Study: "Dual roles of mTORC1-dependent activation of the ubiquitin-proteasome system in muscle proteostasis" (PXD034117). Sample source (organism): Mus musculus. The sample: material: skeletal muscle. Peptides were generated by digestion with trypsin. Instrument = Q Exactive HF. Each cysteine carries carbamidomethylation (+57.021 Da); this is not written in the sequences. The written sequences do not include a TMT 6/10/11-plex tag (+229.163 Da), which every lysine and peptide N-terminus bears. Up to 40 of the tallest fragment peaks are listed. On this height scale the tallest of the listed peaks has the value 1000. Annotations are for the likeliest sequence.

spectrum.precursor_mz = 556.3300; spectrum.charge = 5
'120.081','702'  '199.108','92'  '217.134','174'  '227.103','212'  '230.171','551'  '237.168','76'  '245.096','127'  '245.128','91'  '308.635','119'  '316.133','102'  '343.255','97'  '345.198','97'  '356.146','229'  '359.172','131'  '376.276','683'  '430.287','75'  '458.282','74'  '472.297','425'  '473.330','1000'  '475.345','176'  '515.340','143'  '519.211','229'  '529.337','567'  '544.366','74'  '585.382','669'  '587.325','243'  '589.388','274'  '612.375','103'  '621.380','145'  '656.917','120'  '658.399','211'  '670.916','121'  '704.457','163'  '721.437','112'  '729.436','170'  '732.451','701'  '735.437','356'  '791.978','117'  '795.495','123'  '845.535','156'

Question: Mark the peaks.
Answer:
y1+	376.276
y2+	475.345
y3+	589.388
b1+	345.198
b2+	458.282
b3+	587.325
b5++	529.337
b7++	621.380
b8++	670.916
b9++	735.437
b10++	791.978
b7-H2O++	612.375
a2+	430.287
internal-PFN	359.172
imm F	120.081
tag ion	230.171

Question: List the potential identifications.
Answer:
  DIEIKPSVELPFNTFNVK, almost certain

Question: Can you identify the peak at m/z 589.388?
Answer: At m/z 589.388 the ion is y3+, which denotes the last 3 residues (NVK), charge 1+.